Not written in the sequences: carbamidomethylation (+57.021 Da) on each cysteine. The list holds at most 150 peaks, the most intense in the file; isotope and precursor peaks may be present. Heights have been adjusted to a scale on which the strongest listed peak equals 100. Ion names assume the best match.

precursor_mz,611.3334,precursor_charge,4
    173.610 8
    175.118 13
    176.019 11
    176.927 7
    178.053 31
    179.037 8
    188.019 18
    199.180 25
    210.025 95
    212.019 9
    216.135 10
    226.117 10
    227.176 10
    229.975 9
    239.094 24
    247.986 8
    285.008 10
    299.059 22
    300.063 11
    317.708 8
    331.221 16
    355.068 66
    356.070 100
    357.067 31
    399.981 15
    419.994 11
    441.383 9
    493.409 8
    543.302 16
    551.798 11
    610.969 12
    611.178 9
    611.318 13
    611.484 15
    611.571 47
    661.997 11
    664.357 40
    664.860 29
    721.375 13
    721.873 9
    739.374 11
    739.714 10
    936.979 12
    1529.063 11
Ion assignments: y1 +R 175.118 | y2 +R 331.221 | y4 +PD 543.302 | y9++ 551.798 | y11++ +PQ 664.357 | y12++ +N 721.375 | y15++ +FFH 936.979 | y18+++ +SKQ 739.374 | b2 +LL 227.176 | a2 199.180 | y11++ M+1 664.860 | y12++ M+1 721.873 | y18+++ M+1 739.714
Top hit: LLSKQFFHNPQAFEVIPDRR
ID confidence: probable, 90%
PTMs: none; Elemental formula: C113H172N32O29; Calculated mass: 2441.2968 Da; Intensity explained: 25%; Bonds covered: 8 of 19; Residues the ladder does not order: S3-Q5, F6-H8, P10-Q11, A12-I16, P17-D18

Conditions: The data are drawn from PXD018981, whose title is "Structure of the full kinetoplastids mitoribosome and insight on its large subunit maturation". The study covers Leishmania tarentolae and Trypanosoma cruzi cruzi. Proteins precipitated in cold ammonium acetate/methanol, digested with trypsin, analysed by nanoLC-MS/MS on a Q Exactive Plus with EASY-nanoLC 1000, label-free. Cleavage enzyme: trypsin.